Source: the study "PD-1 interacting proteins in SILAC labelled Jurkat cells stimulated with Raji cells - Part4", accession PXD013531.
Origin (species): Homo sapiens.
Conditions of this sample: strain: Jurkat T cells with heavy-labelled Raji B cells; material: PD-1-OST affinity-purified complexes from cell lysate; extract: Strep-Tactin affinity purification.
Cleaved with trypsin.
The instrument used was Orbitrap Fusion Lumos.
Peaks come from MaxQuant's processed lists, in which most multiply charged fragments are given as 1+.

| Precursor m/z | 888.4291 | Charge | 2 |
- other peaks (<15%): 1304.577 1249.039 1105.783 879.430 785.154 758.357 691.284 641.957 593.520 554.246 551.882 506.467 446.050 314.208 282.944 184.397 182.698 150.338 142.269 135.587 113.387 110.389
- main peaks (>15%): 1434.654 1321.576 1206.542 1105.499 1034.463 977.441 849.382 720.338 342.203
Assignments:
- y9, 1034.463
- y12, 1321.576
- y10, 1105.499
- y11, 1206.542
- b3, 342.203
- y7, 849.382
- y13, 1434.654
- y8, 977.441
- y6, 720.338
- parent-H2O^2+, 879.430
- a3, 314.208
Proposed peptides:
- LDILDTAGQEEFGAMR(+10)	very high
Modifications: a heavy SILAC label on R16
Formula: C69[13C]6H120N16[15N]4O27S
Calculated monoisotopic mass: 1774.8435 Da
Mass error: +0.1 ppm
Bonds covered: 8 of 15
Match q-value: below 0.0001
Residues whose order the peaks leave open: L1-I3, E11-R16